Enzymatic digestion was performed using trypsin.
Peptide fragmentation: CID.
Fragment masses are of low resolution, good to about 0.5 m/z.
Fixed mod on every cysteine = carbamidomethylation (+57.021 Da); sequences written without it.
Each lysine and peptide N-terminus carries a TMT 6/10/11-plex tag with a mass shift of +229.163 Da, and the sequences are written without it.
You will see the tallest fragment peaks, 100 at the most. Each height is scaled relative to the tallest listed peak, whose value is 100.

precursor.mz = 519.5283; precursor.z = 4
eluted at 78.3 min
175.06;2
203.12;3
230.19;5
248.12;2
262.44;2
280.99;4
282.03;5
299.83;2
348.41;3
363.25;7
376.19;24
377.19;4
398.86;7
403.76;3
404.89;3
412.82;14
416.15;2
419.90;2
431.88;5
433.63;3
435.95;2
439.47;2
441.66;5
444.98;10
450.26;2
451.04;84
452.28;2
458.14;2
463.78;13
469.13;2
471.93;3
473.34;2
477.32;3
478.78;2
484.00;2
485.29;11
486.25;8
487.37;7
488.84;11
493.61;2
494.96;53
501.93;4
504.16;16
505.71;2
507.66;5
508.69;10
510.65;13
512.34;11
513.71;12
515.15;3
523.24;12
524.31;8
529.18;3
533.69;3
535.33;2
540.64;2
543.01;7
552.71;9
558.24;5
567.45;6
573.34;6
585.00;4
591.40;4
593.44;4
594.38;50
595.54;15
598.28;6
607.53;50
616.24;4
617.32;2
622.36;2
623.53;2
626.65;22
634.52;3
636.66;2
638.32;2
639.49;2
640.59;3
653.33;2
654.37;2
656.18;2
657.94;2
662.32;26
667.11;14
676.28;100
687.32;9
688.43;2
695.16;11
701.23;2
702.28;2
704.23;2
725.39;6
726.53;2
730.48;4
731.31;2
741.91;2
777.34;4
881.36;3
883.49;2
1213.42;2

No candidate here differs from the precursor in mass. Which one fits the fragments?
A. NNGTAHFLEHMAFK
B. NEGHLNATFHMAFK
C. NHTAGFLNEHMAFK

(A)

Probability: 0.99
Peak assignments:
* 676.28 = b10++
* 451.04 = b10+++
* 494.96 = b11+++
* 607.53 = b9++
* 594.38 = y3+
* 376.19 = y1+
* 626.65 = y8++
* 595.54 = y3+ isotope
* 412.82 = b6++
* 463.78 = y9+++
* 523.24 = y2+
* 695.16 = y9++
* 552.71 = y7++
* 687.32 = b5+
* 725.39 = y4+
* 730.48 = y10++
* 616.24 = b4+
* 377.19 = y1+ isotope
* 726.53 = y4+ isotope
* 688.43 = b5+ isotope
* 617.32 = b4+ isotope